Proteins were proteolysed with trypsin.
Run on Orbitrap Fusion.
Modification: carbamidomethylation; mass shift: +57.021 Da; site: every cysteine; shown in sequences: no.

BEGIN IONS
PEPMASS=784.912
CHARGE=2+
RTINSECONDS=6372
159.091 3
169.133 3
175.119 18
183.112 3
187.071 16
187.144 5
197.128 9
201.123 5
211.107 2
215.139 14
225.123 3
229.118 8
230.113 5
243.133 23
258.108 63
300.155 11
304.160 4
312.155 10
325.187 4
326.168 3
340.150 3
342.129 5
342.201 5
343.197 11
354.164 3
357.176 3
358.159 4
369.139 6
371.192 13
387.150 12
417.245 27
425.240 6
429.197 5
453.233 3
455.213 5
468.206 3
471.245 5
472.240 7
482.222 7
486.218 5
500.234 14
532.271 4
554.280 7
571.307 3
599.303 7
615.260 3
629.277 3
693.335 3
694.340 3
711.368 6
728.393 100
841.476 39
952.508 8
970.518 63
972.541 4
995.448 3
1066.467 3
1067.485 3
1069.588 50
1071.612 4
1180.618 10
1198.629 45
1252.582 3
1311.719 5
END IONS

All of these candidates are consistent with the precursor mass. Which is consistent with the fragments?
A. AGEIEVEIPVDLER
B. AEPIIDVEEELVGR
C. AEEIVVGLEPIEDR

A
Tally of matched b and y ions: 14 for A, 1 for B and 2 for C.

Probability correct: 99%
Annotation:
169.13 int PV-CO
175.12 y1
187.07 int GE
197.13 int PV
201.12 int EV-CO
211.11 int EV-H2O
215.14 int EI-CO
225.12 int EI-H2O
229.12 int EV
230.11 a3
243.13 int EI
258.11 b3
300.16 int GEI
304.16 y2
312.16 int PVD
340.15 int EVE-H2O
342.20 int IEV
343.20 a4
358.16 int EVE
371.19 b4
417.25 y3
425.24 int IPVD
429.20 int GEIE
471.25 int EIEV
472.24 a5
482.22 b5-H2O
500.23 b5
532.27 y4
554.28 int PVDLE
571.31 a6
599.30 b6
711.37 y6-NH3
728.39 y6
841.48 y7
952.51 y8-H2O
970.52 y8
1069.59 y9
1180.62 y10-H2O
1198.63 y10
1311.72 y11